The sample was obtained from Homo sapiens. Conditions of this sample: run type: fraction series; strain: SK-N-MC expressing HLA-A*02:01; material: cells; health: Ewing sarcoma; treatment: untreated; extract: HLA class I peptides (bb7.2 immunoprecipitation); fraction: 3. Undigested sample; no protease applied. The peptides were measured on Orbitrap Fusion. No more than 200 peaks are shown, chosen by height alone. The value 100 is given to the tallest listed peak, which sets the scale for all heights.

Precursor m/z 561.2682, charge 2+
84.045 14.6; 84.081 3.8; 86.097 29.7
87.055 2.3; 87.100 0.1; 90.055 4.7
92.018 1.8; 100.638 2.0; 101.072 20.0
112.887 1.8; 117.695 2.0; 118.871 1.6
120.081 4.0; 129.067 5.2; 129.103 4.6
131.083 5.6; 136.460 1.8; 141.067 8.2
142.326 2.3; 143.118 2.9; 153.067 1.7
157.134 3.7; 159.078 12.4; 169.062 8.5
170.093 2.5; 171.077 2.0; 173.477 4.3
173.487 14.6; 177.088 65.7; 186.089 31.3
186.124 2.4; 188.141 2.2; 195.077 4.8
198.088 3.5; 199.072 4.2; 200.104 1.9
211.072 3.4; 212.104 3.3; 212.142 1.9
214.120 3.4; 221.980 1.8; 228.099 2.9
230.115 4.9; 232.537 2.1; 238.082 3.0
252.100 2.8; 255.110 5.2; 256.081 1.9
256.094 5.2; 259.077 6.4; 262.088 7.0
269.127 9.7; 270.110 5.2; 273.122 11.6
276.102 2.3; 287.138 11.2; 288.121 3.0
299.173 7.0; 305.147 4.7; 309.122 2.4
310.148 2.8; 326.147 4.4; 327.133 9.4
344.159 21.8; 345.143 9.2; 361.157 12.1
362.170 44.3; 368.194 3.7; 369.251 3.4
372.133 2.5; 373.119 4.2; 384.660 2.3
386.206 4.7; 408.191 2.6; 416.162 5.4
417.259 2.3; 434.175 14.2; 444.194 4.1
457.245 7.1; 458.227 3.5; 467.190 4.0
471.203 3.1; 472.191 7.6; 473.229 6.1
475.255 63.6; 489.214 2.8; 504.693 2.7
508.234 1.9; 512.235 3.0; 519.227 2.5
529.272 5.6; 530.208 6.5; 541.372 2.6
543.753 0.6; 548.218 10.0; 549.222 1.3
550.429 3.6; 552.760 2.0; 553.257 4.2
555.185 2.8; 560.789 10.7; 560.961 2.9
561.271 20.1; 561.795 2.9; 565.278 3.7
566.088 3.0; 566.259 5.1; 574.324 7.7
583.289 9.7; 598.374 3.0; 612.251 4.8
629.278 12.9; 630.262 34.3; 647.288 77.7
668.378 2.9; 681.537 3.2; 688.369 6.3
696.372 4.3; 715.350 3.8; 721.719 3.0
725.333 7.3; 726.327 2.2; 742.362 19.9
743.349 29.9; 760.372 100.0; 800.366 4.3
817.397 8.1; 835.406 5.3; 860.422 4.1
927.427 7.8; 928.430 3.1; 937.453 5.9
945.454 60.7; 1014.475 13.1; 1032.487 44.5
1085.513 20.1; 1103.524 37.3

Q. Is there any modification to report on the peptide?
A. Yes, the peptide is modified: oxidation on M4.

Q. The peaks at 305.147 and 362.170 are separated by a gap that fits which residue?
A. A gap of 57.023 fits glycine (G), residue mass 57.021.

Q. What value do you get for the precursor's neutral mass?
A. 1120.522 Da, which is the difference m/z − 1.00728 multiplied by 2.

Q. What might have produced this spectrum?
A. GTQM(ox)NVIGQSA, confident, 99%

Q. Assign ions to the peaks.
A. [(84.045, "Q-NH3 immonium"), (86.097, "L/I immonium"), (87.055, "N immonium"), (87.100, "L/I immonium isotope"), (90.055, "y1"), (101.072, "Q immonium"), (131.083, "a2"), (141.067, "b2-H2O"), (159.078, "b2"), (177.088, "y2"), (186.089, "GQ internal"), (186.124, "NV-CO internal"), (212.104, "TQ-H2O internal"), (214.120, "NV internal"), (230.115, "TQ internal"), (255.110, "GQS-H2O internal"), (262.088, "M(ox)N internal"), (269.127, "b3-H2O"), (270.110, "b3-NH3"), (273.122, "GQS internal"), (276.102, "QM(ox) internal"), (287.138, "b3"), (288.121, "y3-NH3"), (299.173, "IGQ internal"), (305.147, "y3"), (344.159, "y4-H2O"), (345.143, "y4-NH3"), (361.157, "M(ox)NV internal"), (362.170, "y4"), (386.206, "IGQS internal"), (416.162, "b4-H2O"), (434.175, "b4"), (457.245, "y5-H2O"), (458.227, "y5-NH3"), (475.255, "y5"), (489.214, "QM(ox)NV internal"), (529.272, "precursor-CH4SO++"), (530.208, "b5-H2O"), (548.218, "b5"), (549.222, "b5 isotope"), (552.760, "precursor-NH3++"), (561.271, "precursor++"), (574.324, "y6"), (583.289, "b6-CH4SO"), (629.278, "b6-H2O"), (630.262, "b6-NH3"), (647.288, "b6"), (688.369, "y7"), (696.372, "b7-CH4SO"), (742.362, "b7-H2O"), (743.349, "b7-NH3"), (760.372, "b7"), (800.366, "b8-NH3"), (817.397, "b8"), (835.406, "y8"), (945.454, "b9"), (1014.475, "b10-H2O"), (1032.487, "b10")]

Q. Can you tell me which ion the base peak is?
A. The signal at m/z 760.372 is annotated b7: the first 7 residues (GTQMNVI), charge 1+.

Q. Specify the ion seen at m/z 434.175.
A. The ion at m/z 434.175 is b4, corresponding to the first 4 residues (GTQM), charge 1+.

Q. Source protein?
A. SCY1-like protein 2 (SCYL2, Q6P3W7), residues 883 to 893.

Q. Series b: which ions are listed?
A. b2, b3, b4, b5, b6, b7, b8, b9 and b10.